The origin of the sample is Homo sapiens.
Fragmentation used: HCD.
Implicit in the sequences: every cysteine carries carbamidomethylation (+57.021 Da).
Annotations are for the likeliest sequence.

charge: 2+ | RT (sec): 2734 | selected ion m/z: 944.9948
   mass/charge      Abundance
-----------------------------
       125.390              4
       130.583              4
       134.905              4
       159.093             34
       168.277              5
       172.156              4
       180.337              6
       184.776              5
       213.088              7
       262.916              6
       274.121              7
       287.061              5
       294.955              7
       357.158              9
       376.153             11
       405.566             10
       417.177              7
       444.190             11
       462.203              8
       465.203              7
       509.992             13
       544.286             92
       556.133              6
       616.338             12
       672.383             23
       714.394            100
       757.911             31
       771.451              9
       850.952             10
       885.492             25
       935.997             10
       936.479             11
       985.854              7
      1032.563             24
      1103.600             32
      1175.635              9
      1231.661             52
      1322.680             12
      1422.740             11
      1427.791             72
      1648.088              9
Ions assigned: imm(W) at 159.093; int(SW) at 274.121; b3-H2O at 357.158; b4-H2O at 444.190; b4 at 462.203; y5 at 544.286; y12 2+ at 616.338; y6 at 672.383; y14 2+ at 714.394; y15 2+ at 757.911; y7 at 771.451; y16 2+ at 850.952; y8 at 885.492; precursor-NH3 2+ at 936.479; y9 at 1032.563; y10 at 1103.600; y12 at 1231.661; y14 at 1427.791
Peptide call: TSWSPVGAAFNVKPQGSR, probability 99%
PTMs: none
Chemical formula: C84H129N25O25
Precursor error: +8.4 ppm
Matched intensity: 77%
Backbone bonds with an ion: 10 of 17
From protein: Mitochondrial intermediate peptidase (MIPEP, Q99797)
Protein positions: 38-55
Species: Homo sapiens
Neutral mass: 1887.975 Da
Residues whose order the peaks leave open: T1-S2, P5-V6, G7-A8, P14-R18